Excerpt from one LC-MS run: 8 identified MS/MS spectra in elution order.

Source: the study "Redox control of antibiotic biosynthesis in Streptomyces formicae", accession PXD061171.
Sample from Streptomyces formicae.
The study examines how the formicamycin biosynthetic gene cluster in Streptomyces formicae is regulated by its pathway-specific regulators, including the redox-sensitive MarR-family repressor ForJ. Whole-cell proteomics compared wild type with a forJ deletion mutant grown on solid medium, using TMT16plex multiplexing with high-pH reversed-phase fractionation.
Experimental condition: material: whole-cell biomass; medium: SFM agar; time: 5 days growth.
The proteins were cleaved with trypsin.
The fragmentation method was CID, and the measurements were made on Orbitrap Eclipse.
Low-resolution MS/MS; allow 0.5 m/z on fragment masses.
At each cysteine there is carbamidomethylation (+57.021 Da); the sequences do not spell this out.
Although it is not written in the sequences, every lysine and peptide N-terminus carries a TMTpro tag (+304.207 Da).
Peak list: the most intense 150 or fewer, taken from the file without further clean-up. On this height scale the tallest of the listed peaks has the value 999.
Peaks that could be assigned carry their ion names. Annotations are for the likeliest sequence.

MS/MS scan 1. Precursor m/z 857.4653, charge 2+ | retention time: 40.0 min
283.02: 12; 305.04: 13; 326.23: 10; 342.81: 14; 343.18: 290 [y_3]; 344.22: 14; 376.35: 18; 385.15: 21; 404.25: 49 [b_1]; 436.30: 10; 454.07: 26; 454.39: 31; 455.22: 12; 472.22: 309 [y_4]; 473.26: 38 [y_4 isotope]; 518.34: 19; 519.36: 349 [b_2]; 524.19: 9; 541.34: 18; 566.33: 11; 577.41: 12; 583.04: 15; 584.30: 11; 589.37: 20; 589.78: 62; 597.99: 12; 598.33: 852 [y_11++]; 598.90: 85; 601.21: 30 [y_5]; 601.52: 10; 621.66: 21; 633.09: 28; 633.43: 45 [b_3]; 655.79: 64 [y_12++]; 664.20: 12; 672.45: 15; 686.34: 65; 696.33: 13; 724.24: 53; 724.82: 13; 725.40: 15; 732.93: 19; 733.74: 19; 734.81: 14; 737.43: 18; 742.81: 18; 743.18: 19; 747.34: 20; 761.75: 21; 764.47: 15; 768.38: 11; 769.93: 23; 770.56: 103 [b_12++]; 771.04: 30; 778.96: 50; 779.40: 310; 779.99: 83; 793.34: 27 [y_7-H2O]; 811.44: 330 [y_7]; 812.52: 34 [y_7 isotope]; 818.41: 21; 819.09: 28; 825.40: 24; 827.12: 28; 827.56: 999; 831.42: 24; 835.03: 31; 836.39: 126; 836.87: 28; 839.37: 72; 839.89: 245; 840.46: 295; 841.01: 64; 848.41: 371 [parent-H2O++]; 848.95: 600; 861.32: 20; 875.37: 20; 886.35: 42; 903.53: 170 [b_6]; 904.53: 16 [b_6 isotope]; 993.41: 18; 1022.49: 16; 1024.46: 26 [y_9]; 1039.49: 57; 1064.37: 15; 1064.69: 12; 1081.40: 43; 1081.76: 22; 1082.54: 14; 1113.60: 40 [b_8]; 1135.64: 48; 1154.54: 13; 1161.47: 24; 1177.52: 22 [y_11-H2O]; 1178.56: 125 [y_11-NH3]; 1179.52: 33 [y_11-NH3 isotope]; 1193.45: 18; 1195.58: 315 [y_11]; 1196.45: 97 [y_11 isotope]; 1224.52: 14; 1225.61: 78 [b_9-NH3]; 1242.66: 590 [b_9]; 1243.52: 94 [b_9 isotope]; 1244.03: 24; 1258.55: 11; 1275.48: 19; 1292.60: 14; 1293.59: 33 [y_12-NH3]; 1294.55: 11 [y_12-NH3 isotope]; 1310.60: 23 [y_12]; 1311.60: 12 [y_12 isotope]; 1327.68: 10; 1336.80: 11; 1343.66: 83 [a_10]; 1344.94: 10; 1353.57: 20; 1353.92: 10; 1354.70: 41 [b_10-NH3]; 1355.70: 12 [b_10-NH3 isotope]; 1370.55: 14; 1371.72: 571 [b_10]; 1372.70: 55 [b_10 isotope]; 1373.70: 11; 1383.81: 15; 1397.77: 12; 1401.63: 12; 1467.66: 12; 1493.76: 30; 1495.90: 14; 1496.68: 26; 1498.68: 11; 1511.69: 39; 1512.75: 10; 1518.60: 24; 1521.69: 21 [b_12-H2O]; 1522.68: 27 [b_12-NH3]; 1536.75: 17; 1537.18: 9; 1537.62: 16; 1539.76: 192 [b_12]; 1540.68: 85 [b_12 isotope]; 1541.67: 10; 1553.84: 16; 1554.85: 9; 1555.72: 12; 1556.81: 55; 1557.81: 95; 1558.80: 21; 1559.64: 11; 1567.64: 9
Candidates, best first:
1. VDNGGRPIEEPAR (confidence 99%)
Species: Streptomyces formicae

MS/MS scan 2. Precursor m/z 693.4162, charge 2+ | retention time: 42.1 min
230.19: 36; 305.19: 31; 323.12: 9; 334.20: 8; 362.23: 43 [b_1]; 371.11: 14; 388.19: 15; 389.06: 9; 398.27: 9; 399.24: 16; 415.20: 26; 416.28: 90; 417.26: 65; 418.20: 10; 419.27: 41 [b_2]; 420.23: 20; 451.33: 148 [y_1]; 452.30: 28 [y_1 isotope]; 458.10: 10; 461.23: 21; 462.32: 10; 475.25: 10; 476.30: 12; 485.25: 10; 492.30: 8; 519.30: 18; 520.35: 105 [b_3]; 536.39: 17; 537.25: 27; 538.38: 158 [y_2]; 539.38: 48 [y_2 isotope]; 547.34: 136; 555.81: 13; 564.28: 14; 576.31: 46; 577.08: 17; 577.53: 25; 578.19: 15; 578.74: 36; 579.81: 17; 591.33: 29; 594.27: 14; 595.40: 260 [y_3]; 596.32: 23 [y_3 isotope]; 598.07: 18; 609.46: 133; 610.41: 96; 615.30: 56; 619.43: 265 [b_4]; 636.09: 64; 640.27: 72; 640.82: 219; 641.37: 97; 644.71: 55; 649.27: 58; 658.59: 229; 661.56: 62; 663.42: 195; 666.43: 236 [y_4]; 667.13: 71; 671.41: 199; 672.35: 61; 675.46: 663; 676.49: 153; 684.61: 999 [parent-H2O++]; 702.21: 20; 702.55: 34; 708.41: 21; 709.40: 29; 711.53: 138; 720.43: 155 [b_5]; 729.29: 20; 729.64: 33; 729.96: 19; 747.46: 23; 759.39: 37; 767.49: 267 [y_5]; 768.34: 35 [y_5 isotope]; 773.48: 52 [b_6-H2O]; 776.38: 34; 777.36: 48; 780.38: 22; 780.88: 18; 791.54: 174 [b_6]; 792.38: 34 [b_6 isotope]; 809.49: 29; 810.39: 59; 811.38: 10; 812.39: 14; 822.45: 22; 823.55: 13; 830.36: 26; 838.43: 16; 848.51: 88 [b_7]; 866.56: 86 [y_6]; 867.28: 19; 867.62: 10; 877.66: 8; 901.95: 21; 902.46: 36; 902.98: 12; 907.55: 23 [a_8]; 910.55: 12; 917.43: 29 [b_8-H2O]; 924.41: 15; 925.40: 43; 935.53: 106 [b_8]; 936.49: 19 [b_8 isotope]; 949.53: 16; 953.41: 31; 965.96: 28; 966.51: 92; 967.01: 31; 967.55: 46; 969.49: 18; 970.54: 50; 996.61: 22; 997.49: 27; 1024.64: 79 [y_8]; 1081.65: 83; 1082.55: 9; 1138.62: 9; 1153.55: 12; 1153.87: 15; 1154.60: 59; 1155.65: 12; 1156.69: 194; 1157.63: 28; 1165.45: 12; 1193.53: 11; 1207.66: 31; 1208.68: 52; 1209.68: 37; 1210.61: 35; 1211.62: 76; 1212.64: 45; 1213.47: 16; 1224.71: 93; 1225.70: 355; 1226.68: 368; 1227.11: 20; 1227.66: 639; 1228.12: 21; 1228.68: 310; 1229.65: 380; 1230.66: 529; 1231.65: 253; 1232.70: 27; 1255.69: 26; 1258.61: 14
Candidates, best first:
1. GGTVTAGSK (confidence 99%)
Species: Streptomyces formicae

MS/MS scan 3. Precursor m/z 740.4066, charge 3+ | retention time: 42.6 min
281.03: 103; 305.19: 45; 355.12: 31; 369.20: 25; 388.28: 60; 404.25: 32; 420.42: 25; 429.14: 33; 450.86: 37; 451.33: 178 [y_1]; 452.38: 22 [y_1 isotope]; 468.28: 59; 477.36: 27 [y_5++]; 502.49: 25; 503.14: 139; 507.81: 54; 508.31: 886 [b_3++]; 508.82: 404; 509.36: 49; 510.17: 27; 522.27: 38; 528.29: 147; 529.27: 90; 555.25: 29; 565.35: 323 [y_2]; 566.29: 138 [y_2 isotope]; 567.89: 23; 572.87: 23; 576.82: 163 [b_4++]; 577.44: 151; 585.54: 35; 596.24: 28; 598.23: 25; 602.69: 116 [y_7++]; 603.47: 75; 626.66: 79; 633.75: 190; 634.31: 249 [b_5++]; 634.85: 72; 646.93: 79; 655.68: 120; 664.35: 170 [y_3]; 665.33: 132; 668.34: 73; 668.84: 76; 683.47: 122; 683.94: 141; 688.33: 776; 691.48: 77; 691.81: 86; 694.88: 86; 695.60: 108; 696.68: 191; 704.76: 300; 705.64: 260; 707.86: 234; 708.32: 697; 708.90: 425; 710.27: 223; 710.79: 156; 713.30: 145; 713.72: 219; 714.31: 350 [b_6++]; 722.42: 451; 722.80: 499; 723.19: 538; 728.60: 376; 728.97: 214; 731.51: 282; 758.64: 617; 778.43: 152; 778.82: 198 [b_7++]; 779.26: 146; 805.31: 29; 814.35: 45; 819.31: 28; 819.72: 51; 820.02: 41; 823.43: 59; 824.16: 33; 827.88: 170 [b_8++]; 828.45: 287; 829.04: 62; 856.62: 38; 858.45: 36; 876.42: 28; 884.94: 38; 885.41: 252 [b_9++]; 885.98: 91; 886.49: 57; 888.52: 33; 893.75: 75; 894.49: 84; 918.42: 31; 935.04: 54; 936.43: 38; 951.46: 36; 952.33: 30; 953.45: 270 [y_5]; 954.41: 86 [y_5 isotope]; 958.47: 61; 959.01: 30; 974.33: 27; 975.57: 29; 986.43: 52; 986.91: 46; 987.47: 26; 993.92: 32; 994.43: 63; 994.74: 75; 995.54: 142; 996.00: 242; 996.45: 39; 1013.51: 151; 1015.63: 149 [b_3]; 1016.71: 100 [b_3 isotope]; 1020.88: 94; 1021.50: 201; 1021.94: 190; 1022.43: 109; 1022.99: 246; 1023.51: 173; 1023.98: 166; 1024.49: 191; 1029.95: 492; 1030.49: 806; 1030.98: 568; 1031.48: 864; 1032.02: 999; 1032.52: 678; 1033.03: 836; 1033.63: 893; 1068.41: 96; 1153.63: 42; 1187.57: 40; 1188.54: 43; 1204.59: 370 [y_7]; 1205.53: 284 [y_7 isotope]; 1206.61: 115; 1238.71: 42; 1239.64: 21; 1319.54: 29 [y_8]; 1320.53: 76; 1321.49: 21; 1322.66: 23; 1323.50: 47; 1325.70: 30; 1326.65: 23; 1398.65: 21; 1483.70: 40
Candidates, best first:
1. KYDHNCEVNK (confidence 90%)
Species: Streptomyces formicae

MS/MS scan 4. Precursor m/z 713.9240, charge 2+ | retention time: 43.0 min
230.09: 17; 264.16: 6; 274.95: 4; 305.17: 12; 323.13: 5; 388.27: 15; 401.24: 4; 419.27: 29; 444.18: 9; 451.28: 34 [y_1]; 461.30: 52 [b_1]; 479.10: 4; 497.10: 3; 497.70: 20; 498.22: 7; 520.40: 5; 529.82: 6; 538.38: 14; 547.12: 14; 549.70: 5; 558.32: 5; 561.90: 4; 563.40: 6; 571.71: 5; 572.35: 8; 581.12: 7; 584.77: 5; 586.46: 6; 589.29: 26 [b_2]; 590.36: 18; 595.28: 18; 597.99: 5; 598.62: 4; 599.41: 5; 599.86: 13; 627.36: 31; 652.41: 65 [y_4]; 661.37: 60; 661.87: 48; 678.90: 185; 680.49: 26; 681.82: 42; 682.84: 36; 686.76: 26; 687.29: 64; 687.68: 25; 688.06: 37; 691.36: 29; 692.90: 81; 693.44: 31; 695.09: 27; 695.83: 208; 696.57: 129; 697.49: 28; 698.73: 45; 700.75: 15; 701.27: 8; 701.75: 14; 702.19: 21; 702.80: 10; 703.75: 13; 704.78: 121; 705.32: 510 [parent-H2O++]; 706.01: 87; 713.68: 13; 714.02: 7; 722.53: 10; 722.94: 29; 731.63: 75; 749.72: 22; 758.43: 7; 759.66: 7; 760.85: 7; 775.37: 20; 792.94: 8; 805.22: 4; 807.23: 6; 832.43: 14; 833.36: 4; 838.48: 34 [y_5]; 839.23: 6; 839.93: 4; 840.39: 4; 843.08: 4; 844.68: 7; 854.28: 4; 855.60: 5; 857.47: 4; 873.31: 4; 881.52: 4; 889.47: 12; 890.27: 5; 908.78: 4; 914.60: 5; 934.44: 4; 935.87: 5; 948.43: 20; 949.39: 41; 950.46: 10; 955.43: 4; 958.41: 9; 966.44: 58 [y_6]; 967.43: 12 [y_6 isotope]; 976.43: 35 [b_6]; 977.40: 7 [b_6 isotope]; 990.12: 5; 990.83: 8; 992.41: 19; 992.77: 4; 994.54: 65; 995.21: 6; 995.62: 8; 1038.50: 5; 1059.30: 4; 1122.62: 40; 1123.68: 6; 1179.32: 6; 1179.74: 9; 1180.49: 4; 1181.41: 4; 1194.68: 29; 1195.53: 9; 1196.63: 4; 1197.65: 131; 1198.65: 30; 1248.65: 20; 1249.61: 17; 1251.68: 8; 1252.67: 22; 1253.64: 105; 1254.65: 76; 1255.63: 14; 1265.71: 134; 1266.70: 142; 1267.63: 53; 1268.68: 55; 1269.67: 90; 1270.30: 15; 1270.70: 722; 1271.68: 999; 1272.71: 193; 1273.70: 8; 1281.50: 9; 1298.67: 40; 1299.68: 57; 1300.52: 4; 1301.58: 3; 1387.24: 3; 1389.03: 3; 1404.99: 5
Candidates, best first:
1. RQWGGSK (confidence 90%)
Species: Streptomyces formicae

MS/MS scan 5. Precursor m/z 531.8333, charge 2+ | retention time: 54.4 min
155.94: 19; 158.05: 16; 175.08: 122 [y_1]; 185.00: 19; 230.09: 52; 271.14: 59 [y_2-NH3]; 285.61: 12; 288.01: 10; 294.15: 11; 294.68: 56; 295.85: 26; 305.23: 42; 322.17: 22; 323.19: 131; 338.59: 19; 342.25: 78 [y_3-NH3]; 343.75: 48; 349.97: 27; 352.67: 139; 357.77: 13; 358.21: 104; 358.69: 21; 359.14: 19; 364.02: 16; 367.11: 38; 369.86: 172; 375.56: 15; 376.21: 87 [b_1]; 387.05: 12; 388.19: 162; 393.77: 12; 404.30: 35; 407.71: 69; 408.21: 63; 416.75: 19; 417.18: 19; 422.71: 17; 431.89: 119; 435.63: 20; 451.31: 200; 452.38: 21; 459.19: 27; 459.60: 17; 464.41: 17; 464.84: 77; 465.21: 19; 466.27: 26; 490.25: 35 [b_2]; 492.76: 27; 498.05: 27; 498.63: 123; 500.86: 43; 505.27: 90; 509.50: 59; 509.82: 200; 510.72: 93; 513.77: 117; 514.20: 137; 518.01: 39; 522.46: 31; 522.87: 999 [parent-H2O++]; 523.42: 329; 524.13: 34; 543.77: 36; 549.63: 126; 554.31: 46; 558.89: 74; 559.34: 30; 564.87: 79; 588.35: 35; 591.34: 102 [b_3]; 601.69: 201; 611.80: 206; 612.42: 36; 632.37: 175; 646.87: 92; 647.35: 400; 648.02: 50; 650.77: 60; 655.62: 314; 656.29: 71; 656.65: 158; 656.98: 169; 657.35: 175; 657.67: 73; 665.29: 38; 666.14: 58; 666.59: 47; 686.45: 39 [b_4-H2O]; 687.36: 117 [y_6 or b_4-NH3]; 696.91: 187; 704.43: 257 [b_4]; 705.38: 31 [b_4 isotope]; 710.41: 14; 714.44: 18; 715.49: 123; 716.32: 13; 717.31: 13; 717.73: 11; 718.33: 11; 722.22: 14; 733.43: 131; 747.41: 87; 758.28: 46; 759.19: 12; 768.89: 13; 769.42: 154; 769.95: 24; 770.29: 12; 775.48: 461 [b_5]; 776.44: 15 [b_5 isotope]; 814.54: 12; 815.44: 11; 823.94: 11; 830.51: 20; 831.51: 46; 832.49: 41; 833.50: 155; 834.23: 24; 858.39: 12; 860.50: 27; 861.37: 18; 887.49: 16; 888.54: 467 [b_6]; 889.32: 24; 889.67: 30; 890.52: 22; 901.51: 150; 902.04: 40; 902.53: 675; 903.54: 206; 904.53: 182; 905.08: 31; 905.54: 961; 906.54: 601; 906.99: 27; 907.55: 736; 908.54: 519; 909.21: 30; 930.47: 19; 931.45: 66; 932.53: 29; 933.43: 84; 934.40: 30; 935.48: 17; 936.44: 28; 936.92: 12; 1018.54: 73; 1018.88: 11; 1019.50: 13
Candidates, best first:
1. ANTLALR (confidence 95%)

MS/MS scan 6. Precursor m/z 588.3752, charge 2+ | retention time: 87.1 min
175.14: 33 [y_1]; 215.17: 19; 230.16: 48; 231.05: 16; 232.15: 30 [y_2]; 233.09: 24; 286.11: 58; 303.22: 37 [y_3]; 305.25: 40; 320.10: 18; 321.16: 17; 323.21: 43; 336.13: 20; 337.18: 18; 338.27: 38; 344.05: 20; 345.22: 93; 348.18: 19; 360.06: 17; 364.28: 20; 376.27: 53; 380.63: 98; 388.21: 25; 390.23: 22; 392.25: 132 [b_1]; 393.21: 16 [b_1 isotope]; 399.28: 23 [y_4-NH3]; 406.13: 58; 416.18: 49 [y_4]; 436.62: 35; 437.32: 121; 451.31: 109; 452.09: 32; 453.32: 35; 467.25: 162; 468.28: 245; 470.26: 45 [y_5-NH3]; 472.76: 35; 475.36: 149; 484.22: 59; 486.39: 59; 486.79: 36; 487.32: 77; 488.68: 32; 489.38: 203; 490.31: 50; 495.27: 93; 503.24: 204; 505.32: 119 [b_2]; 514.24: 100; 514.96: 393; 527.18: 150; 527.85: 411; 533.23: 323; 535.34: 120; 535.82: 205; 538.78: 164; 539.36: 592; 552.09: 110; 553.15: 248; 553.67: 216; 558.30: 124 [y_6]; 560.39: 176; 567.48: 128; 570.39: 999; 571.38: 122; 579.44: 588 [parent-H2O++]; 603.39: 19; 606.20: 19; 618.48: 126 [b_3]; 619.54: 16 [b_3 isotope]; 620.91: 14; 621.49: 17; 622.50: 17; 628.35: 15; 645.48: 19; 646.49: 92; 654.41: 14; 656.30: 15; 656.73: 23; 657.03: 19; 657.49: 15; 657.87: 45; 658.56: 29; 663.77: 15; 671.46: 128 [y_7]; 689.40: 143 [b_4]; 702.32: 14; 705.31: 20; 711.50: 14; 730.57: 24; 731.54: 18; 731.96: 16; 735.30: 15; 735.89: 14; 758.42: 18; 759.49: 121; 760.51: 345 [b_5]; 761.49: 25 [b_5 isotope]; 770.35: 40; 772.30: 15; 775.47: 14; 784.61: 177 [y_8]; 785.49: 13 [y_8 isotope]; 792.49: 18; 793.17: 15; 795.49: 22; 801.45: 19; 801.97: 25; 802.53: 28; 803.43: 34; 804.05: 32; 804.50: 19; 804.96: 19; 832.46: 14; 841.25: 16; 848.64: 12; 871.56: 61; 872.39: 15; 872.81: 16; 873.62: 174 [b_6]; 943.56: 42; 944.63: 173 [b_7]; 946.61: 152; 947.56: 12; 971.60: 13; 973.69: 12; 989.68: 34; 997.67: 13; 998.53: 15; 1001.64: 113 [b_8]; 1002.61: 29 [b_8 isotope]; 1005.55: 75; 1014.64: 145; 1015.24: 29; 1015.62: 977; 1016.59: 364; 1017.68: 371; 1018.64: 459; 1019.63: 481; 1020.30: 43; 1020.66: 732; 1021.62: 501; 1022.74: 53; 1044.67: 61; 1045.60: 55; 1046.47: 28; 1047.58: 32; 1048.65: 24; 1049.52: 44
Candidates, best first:
1. SLLAALAGR (confidence 90%)
Species: Streptomyces formicae

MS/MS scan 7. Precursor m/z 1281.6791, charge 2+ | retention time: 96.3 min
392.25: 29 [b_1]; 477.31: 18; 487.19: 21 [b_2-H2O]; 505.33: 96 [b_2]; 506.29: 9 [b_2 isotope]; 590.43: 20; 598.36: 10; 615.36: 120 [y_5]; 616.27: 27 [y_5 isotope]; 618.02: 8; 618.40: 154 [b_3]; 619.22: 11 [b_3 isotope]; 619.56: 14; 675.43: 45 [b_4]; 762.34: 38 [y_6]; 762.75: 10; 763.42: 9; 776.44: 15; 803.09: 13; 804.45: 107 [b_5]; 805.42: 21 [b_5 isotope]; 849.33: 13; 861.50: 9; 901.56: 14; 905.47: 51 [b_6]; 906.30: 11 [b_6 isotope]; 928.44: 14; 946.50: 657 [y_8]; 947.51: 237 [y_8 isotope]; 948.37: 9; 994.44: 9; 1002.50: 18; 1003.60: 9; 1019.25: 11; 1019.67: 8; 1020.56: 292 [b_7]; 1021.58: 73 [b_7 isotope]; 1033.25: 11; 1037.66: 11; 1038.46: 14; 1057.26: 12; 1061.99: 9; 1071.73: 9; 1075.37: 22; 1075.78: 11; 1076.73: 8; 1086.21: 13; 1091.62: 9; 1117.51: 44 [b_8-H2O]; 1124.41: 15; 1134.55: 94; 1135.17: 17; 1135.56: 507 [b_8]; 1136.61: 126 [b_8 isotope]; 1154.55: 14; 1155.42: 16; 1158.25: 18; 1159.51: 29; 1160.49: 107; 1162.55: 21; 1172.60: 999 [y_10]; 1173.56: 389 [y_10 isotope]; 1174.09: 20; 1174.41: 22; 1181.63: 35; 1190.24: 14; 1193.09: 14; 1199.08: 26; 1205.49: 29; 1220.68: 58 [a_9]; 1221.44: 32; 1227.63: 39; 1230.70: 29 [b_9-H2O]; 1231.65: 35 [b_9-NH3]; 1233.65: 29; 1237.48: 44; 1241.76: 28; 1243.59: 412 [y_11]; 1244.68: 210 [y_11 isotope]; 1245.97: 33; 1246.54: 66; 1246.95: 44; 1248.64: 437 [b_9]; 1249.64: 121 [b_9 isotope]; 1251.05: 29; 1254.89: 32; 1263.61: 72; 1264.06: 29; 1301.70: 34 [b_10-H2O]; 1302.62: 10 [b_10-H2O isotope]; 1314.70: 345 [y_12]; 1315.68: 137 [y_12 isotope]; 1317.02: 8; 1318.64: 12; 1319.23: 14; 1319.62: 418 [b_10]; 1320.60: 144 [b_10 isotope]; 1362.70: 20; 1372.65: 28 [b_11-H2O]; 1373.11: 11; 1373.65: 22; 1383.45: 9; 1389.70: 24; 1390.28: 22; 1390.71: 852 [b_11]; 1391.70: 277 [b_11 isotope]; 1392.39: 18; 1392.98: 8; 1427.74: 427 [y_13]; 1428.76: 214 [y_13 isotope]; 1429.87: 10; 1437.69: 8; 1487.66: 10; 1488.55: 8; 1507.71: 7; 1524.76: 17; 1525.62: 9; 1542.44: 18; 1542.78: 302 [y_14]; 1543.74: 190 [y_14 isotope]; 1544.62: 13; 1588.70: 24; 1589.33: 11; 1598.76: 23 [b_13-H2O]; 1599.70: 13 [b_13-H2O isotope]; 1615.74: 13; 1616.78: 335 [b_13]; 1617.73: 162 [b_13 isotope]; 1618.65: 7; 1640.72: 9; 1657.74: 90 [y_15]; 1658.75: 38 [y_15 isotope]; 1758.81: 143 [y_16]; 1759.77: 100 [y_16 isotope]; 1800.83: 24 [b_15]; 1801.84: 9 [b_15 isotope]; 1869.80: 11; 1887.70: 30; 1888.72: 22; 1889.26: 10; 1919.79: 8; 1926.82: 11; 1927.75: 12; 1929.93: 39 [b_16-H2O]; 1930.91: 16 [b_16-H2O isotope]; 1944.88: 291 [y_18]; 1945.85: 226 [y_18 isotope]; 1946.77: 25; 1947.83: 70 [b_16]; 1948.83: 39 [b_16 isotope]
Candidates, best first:
1. SLIGETDDIAAPEPSFPFVPR (confidence 99%)
Species: Streptomyces formicae

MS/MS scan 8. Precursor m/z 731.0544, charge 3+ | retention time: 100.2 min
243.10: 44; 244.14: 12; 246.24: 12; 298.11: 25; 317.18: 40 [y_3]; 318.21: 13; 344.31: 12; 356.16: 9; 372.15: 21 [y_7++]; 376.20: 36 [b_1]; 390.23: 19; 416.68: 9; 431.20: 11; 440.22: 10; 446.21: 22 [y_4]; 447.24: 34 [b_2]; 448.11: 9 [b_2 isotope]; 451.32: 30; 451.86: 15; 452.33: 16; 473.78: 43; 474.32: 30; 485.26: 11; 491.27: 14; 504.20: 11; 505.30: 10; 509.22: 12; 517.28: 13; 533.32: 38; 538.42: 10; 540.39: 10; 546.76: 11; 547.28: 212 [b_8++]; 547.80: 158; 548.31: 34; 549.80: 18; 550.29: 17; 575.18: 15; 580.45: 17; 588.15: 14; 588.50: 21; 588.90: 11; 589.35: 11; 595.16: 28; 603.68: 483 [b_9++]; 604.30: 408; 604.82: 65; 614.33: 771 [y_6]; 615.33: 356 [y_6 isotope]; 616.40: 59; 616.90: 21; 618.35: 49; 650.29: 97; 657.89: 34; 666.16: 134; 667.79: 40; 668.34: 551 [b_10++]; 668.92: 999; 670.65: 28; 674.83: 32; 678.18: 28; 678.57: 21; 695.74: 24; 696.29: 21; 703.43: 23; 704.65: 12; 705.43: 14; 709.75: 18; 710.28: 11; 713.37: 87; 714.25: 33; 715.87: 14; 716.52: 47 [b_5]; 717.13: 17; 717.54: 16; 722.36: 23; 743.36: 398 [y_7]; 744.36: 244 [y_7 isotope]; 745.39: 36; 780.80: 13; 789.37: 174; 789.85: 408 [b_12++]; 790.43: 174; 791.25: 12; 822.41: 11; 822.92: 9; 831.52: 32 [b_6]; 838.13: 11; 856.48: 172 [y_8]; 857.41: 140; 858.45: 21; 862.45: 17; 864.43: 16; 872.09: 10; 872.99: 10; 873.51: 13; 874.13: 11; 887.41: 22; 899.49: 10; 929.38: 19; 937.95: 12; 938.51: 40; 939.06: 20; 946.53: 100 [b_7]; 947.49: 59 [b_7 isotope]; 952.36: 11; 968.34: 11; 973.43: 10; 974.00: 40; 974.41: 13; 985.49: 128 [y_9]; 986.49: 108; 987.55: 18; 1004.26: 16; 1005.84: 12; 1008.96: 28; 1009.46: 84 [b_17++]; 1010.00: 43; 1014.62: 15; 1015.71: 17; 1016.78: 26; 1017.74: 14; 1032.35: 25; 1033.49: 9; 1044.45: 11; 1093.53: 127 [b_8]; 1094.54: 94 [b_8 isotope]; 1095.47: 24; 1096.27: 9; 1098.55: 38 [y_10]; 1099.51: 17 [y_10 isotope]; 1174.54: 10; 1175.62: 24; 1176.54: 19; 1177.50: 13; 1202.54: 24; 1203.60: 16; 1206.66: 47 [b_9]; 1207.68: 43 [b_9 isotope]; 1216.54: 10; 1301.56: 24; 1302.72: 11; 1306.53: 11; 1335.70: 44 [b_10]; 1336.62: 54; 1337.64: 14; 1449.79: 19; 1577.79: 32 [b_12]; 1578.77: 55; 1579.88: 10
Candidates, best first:
1. AAGVLDDFLELEPAEAAR (confidence 99%)
Species: Streptomyces formicae